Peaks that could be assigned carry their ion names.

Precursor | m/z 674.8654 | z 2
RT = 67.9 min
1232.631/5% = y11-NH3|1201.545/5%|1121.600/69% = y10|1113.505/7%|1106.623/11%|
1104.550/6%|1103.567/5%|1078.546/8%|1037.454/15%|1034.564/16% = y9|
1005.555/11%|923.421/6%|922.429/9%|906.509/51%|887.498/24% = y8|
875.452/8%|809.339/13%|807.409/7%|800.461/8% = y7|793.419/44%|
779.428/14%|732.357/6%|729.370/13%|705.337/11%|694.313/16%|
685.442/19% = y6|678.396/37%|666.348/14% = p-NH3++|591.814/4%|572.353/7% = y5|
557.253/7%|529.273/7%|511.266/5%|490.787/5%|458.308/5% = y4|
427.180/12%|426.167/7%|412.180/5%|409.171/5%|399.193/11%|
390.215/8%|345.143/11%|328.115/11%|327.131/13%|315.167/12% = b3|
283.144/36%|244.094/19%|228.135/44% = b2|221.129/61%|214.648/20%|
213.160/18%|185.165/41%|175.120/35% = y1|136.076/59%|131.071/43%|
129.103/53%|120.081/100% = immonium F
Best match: VQSFSDINGLLR (0.99)
Modifications: none
Elemental formula: C59H97N17O19
Monoisotopic mass: 1347.7147 Da
Error: +1.2 ppm
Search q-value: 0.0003
Neutral mass: 1347.716 Da
Order not fixed by the main ion series: V1-Q2, G9-L11

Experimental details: In terms of species, the sample is from Plasmodium falciparum 3D7. The peptides come from proteins digested with trypsin. The instrument in this experiment was Q Exactive HF-X; ions were fragmented by HCD.